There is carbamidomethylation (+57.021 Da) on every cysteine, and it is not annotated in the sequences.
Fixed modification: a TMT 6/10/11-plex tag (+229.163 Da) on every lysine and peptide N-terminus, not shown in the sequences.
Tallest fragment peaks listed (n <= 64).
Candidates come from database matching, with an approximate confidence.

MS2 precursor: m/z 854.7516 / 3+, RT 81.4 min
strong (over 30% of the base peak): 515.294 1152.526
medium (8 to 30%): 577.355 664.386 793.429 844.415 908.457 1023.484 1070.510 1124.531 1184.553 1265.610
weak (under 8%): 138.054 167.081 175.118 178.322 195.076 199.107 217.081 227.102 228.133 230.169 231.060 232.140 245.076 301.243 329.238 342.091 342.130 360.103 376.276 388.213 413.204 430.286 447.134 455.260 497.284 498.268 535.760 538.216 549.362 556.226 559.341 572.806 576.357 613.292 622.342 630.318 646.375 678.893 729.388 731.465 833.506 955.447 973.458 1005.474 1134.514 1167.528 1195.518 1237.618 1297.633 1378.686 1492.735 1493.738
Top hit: VTFSEDDEIINPEDVDPSVGR [very strong]
PTMs: only the fixed ones | Elemental formula: C107[13C]4H173N26[15N]O42 | Theoretical neutral mass: 2561.2336 Da | Error: -0.2 ppm | Intensity explained: 92% | Backbone bonds with an ion: 18 of 20 | Taxon: Homo sapiens | Order not shown by the fragments: P17-V19
Ions assigned:
- y(1) +R, 175.118
- y(2) +G, 232.140
- y(5) +PSV, 515.294
- y(6) +D, 630.318
- y(7) +V, 729.388
- y(8) +D, 844.415
- y(9) +E, 973.458
- y(10) +P, 1070.510
- y(10)²⁺, 535.760
- y(11) +N, 1184.553
- y(12) +I, 1297.633
- b(1) +V, 329.238
- b(2) +T, 430.286
- b(3) +F, 577.355
- b(4) +S, 664.386
- b(5) +E, 793.429
- b(6) +D, 908.457
- b(7) +D, 1023.484
- b(8) +E, 1152.526
- b(9) +I, 1265.610
- b(10) +I, 1378.686
- b(11) +N, 1492.735
- y(5)-H2O, 497.284
- y(5)-NH3, 498.268
- y(6)-NH3, 613.292
- y(9)-H2O, 955.447
- y(11)-NH3, 1167.528
- b(3)-H2O, 559.341
- b(4)-H2O, 646.375
- b(7)-H2O, 1005.474
- b(8)-H2O, 1134.514
- a(1), 301.243
- a(3), 549.362
- a(8), 1124.531
- a(9), 1237.618
- internal PE-CO, 199.107
- internal SE, 217.081
- internal PE, 227.102
- internal IN, 228.133
- internal DD, 231.060
- internal ED, 245.076
- internal EDD-H2O, 342.091
- internal PED, 342.130
- internal EDD, 360.103
- internal SEDD, 447.134
- internal PEDVD, 556.226
- whole tag, 230.169
- b(11)+i, 1493.738

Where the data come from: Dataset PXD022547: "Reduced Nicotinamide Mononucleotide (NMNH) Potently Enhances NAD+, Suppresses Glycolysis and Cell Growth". This one is from Homo sapiens. Experimental condition: material: cultured cells. Peptides were generated by digestion with trypsin. Acquisition: HCD on Orbitrap Fusion Lumos.